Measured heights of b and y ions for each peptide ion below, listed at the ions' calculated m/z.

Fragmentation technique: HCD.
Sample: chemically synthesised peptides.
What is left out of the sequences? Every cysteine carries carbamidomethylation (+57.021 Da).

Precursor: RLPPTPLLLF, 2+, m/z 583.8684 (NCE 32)
166.09   150 "y1", 270.19   30 "b2", 279.17   260 "y2", 283.18   100 "b5 2+",
331.70   300 "b6 2+", 388.24   170 "b7 2+", 444.79   130 "b8 2+", 501.33   30 "b9 2+",
565.35   220 "b5", 602.39   20 "y5", 775.48   1000 "b7", 888.57   950 "b8",
897.54   10 "y8", 1001.65   100 "b9"

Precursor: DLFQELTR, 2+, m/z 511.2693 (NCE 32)
175.12   110 "y1", 229.12   390 "b2", 276.17   130 "y2", 323.68   20 "y5 2+",
376.19   40 "b3", 389.25   210 "y3", 397.21   100 "y6 2+", 518.29   690 "y4",
633.29   10 "b5", 646.35   880 "y5", 793.42   1000 "y6"

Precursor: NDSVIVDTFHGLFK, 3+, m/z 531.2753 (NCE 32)
147.11   260 "y1", 230.08   760 "b2", 294.18   170 "y2", 301.18   60 "y5 2+",
317.11   160 "b3", 374.71   50 "y6 2+", 407.27   40 "y3", 416.18   40 "b4",
425.23   260 "y7 2+", 464.29   280 "y4", 482.75   440 "y8 2+", 532.28   860 "y9 2+",
564.77   310 "b10 2+", 588.82   690 "y10 2+", 601.35   390 "y5", 638.36   100 "y11 2+",
681.87   90 "y12 2+", 739.39   100 "y13 2+", 748.41   200 "y6", 849.46   350 "y7",
964.49   1000 "y8", 1063.56   710 "y9", 1176.64   200 "y10"